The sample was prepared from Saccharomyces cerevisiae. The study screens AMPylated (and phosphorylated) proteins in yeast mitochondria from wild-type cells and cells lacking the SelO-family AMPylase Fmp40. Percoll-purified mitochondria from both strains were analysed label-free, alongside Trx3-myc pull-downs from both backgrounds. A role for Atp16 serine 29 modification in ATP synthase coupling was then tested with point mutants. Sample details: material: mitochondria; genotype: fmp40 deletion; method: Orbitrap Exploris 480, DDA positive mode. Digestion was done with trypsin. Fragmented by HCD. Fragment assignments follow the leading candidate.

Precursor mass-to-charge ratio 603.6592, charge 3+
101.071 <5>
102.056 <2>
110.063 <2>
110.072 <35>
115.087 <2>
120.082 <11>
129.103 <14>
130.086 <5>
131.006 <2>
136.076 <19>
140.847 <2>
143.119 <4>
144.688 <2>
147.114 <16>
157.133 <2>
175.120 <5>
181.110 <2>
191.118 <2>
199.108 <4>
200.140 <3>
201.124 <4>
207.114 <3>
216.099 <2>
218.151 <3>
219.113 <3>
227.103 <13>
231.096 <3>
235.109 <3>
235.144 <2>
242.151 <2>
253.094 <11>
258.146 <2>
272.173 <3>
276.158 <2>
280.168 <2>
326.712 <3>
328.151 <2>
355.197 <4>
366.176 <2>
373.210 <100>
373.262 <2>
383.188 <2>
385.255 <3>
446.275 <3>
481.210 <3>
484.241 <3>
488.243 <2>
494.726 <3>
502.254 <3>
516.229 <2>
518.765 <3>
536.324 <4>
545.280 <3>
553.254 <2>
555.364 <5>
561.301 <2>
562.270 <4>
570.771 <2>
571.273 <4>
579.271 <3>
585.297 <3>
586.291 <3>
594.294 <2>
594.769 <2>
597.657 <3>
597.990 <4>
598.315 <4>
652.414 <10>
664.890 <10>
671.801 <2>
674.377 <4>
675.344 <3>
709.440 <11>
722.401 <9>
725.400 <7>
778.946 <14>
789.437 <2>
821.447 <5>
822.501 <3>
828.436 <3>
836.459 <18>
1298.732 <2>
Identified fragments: [(175.120, "y1 +R"), (272.173, "y2 +P"), (385.255, "y3 +L"), (555.364, "y5 +GI"), (652.414, "y6 +P"), (326.712, "y6^2"), (709.440, "y7 +G"), (664.890, "y12^2"), (722.401, "y13^2 +D"), (778.946, "y14^2 +L"), (836.459, "y15^2 +D"), (253.094, "b2 +HD"), (366.176, "b3 +L"), (481.210, "b4 +D"), (570.771, "b10-NH3^2"), (597.657, "precursor-H2O^3"), (597.990, "precursor-NH3^3"), (110.072, "Imm-H")]
Best hit: HDLDKEINLGPGILPR and a sodium ion in place of a proton (+21.982 Da), position not fixed by the fragments, probability 90%
Protein's organism: Saccharomyces cerevisiae; Measured neutral mass: 1807.956 Da